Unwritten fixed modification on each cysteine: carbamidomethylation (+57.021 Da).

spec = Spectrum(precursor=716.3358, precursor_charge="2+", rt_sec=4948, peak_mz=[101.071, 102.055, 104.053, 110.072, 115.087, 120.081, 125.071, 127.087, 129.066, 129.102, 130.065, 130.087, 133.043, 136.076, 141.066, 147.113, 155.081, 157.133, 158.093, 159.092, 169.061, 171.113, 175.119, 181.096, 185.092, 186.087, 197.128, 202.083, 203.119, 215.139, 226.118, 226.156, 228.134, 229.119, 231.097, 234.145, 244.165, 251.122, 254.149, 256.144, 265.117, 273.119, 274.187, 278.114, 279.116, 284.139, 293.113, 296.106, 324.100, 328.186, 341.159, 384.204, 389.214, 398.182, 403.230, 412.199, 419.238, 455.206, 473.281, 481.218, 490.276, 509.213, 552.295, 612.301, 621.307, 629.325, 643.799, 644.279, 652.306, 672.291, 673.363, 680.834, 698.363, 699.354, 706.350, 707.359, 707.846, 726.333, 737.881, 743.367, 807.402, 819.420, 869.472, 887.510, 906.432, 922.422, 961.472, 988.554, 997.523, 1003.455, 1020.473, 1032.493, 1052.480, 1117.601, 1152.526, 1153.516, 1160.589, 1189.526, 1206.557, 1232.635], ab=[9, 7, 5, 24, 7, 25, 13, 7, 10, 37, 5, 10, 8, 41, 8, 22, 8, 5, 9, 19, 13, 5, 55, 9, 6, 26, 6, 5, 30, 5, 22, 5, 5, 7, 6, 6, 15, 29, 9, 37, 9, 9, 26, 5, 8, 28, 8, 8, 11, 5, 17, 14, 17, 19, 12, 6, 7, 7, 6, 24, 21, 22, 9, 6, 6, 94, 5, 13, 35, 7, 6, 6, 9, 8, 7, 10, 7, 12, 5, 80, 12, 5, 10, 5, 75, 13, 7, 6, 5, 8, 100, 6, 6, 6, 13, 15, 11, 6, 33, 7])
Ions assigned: 175.119 [y1] | 274.187 [y2] | 403.230 [y3] | 629.325 [y5] | 743.367 [y6] | 906.432 [y7] | 1020.473 [y8] | 1206.557 [y9] | 652.306 [y10++] | 129.066 [b2] | 226.118 [b3] | 412.199 [b4] | 158.093 [y1-NH3] | 612.301 [y5-NH3] | 1003.455 [y8-NH3] | 1189.526 [y9-NH3] | 643.799 [y10-NH3++] | 509.213 [b5-NH3] | 101.071 [a2] | 384.204 [a4] | 127.087 [int(GP-CO)] | 155.081 [int(GP)] | 229.119 [int(EV)] | 256.144 [int(PW-CO)] | 278.114 [int(NY)] | 284.139 [int(PW)] | 341.159 [int(GPW)] | 398.182 [int(PWN)] | 455.206 [int(GPWN)] | 102.055 [imm(E)] | 136.076 [imm(Y)] | 159.092 [imm(W)]
Candidates, best first:
* AGPWNYNPEEVR (very high)
Modifications: none
Monoisotopic mass: 1430.6579 Da
Error: -0.6 ppm
Intensity explained: 54%
Cleavages seen: 9 of 11
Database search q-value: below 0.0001
Source protein: Type I iodothyronine deiodinase (Dio1, Q61153)
Residues the ladder does not order: A1-G2, P8-E9

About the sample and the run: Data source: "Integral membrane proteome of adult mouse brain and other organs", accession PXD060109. The biological source of the sample is Mus musculus. Sample details: genotype: wild type; material: intestine; extract: integral membrane fraction (carbonate-extracted); time: adult. Proteolysis was carried out with trypsin.